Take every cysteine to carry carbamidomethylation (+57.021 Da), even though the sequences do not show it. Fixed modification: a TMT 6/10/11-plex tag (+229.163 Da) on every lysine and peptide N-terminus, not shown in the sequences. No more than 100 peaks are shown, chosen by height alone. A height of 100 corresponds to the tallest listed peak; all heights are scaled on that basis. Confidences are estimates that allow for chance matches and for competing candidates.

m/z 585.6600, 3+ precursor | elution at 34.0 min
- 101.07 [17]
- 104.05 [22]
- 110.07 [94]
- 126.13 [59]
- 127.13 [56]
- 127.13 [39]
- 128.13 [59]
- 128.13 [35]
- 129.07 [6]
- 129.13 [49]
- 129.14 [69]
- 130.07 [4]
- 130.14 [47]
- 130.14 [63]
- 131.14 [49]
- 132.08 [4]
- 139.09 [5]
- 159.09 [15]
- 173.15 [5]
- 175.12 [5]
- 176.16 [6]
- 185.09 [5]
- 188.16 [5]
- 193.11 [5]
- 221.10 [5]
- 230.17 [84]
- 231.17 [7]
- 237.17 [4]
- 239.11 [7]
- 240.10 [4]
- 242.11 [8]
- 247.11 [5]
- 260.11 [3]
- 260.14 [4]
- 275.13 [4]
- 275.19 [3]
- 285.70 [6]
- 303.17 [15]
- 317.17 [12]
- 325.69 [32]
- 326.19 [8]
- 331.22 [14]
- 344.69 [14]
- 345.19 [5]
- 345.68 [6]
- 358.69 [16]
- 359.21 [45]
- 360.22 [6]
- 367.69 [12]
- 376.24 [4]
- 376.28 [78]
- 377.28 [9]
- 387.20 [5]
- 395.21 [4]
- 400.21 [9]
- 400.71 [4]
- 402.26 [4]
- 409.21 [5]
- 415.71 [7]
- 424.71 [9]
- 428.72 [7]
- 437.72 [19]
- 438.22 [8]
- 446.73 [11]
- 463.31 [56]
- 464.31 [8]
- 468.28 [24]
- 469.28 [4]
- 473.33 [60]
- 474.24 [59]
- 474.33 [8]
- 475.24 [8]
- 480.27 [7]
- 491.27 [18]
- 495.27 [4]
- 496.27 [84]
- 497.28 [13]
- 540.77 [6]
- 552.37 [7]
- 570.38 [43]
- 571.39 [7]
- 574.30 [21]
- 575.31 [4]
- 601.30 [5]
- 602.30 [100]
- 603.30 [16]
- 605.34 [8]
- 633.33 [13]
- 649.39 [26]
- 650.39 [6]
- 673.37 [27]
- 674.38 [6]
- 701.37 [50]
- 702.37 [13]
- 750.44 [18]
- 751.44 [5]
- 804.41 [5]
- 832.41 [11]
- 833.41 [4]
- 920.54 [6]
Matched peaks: 376.28 y1 +K; 463.31 y2 +S; 649.39 y3 +W; 750.44 y4 +T; 920.54 y6 +GL; 359.21 b1 +E; 496.27 b2 +H; 633.33 b3 +H; 317.17 b3++; 367.69 b4++ +T; 446.73 b6++ +TG; 358.69 b4-H2O++; 409.21 b5-H2O++; 437.72 b6-H2O++; 331.22 a1; 468.28 a2; 605.34 a3; 221.10 int. HT-H2O; 239.11 int. HT; 275.13 int. HH; 110.07 imm. H; 159.09 imm. W; 230.17 intact tag; 126.13 tag reporter; 127.13 tag reporter; 127.13 tag reporter; 128.13 tag reporter; 128.13 tag reporter; 129.13 tag reporter; 129.14 tag reporter; 130.14 tag reporter; 130.14 tag reporter; 131.14 tag reporter; 231.17 intact tag isotope; 360.22 b1 isotope; 377.28 y1 isotope; 438.22 b6-H2O++ isotope; 464.31 y2 isotope; 469.28 a2 isotope; 497.28 b2 isotope; 650.39 y3 isotope; 751.44 y4 isotope
Plausible peptides: {"EHHTTGLTWSK": "99%"}
Formula: C73[13C]8H125N19[15N]2O22
Calculated mass: 1753.9517 Da
Mass error: +3.7 ppm
Observed mass: 1753.958 Da

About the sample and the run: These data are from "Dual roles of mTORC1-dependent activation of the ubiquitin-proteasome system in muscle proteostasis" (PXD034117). The sample was taken from Mus musculus. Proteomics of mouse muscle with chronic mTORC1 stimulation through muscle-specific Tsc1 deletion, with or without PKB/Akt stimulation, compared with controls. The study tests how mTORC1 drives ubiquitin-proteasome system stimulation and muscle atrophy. Conditions of this sample: material: skeletal muscle. Protein digestion was performed with trypsin. MS instrument: Q Exactive HF.